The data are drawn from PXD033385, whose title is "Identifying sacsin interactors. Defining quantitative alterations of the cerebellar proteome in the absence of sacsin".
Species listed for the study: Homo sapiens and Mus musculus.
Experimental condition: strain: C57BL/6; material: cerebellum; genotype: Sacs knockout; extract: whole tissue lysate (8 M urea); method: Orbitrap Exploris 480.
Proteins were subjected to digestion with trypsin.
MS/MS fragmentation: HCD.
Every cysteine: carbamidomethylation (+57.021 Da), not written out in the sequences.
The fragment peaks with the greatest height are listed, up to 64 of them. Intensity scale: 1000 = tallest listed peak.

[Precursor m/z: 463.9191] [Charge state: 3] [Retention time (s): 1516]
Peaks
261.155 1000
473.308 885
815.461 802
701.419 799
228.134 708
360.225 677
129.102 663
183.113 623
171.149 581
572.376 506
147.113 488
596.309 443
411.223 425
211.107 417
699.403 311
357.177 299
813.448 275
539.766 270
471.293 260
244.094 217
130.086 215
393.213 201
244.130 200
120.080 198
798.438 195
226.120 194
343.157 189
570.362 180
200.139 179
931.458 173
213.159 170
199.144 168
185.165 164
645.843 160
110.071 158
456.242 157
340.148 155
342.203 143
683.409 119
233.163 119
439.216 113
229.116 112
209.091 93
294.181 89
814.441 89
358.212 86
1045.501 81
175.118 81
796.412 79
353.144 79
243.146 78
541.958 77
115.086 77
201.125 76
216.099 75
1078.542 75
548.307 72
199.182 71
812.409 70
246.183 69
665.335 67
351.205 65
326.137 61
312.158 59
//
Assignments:
y_1+ 147.113
y_2+ 261.155
y_7+ 931.458
y_8++ 539.766
y_9++ 596.309
y_10++ 645.843
b_2+ 199.144
y_1-H2O+ 129.102
y_1-NH3+ 130.086
y_2-H2O+ 243.146
y_2-NH3+ 244.130
a_2+ 171.149
immonium F 120.080
Rank 1: VVIFQREQENK (confident, 99%)
PTMs: none | Elemental formula: C61H100N18O19 | Precursor mass error: -4.1 ppm | Matched intensity: 29% | Precursor neutral mass: 1388.735 Da | Residues whose order the peaks leave open: Q5-E9